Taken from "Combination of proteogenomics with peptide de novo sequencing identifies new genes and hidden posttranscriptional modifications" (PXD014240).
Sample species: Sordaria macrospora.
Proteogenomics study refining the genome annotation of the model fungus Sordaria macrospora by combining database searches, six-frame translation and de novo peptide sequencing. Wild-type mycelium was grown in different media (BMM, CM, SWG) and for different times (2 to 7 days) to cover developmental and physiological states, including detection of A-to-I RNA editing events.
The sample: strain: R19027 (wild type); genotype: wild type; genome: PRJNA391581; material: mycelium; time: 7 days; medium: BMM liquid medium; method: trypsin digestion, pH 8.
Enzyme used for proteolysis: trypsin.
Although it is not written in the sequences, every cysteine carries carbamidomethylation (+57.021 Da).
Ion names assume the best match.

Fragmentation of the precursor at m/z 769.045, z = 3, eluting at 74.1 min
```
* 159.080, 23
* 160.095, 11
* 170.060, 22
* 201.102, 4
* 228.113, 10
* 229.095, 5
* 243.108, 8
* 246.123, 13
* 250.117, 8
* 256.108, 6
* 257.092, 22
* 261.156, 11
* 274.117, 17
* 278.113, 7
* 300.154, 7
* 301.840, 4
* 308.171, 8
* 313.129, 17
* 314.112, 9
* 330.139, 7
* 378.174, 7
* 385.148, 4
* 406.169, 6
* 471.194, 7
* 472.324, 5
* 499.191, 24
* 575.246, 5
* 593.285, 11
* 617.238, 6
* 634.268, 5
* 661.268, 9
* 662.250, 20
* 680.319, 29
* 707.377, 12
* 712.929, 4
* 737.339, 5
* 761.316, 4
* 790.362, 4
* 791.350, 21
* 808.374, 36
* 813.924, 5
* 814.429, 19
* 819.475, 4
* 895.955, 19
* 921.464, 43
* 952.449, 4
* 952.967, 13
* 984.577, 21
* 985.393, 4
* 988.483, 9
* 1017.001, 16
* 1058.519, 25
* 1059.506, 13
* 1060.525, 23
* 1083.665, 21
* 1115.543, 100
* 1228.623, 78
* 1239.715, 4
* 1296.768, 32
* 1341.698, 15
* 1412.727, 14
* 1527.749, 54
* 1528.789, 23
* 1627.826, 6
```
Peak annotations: internal GAN at 243.108, a2 at 246.123, internal NY-CO at 250.117, b2-H2O at 256.108, y2 at 261.156, b2 at 274.117, internal NY at 278.113, internal DAI at 300.154, internal LGH at 308.171, b3-H2O at 313.129, internal SGAN at 330.139, internal GANY at 406.169, b5-NH3 at 499.191, y6 at 593.285, b6-H2O at 661.268, b6-NH3 at 662.250, y7 at 680.319, b7-NH3 at 761.316, y8-H2O at 790.362, y8-NH3 at 791.350, y8 at 808.374, y16++ at 813.924, y9 at 921.464, y10 at 1058.519, y11 at 1115.543, y12 at 1228.623, y13 at 1341.698, y14 at 1412.727, y15 at 1527.749
Plausible peptides:
1. WSGANYVDAILGHIQSGSSTNK 99%
Modifications: none | Explained intensity: 60% | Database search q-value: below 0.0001 | From protein: Isocitrate lyase (SMACR_05989, A0A8S8ZY88) | Protein positions: 453-474 | Protein's organism: Sordaria macrospora | Measured neutral mass: 2304.113 Da | Order not fixed by the main ion series: W1-S2, G3-Y6, G17-T20, N21-K22